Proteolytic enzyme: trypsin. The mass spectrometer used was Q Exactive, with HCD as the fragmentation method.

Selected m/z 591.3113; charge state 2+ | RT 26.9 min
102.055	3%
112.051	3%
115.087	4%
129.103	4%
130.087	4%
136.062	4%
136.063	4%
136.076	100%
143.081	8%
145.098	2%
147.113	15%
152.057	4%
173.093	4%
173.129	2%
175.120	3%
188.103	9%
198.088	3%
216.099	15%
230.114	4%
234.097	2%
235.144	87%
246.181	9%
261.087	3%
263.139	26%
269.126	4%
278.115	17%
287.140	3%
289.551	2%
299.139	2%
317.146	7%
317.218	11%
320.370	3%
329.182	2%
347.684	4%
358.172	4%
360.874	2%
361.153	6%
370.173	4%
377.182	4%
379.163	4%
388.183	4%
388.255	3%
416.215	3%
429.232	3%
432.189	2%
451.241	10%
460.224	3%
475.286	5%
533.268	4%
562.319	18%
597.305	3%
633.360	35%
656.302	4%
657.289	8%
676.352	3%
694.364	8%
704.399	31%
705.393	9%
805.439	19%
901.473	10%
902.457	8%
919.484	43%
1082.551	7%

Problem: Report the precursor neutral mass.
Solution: Evaluating 2 × (m/z − 1.00728) gives 1180.608 Da.

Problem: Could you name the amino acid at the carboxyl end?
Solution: Lysine (K)

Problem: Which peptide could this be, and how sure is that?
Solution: VYNTAASSAAVK (secure, 99%)

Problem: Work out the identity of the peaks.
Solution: 115.087 internal-AA-CO, 129.103 y1-H2O+, 130.087 y1-NH3+, 136.076 Imm-Y, 143.081 internal-AA, 145.098 internal-TA-CO, 147.113 y1+, 173.093 internal-TA, 188.103 internal-NT-CO, 198.088 internal-NT-H2O, 216.099 internal-NT, 230.114 internal-AAS, 235.144 a2+, 246.181 y2+, 263.139 b2+, 278.115 internal-YN, 317.146 internal-AASS, 317.218 y3+, 329.182 internal-SAAV, 358.172 internal-NTAA, 361.153 internal-YNT-H2O, 377.182 b3+, 379.163 internal-YNT, 388.255 y4+, 451.241 y10-H2O++, 460.224 b4-H2O+, 475.286 y5+, 533.268 y11-NH3++, 562.319 y6+, 633.360 y7+, 704.399 y8+, 805.439 y9+, 901.473 y10-H2O+, 902.457 y10-NH3+, 919.484 y10+, 1082.551 y11+

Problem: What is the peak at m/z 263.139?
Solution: Ion b2+ is the peak at m/z 263.139: the first 2 residues (VY), charge 1+.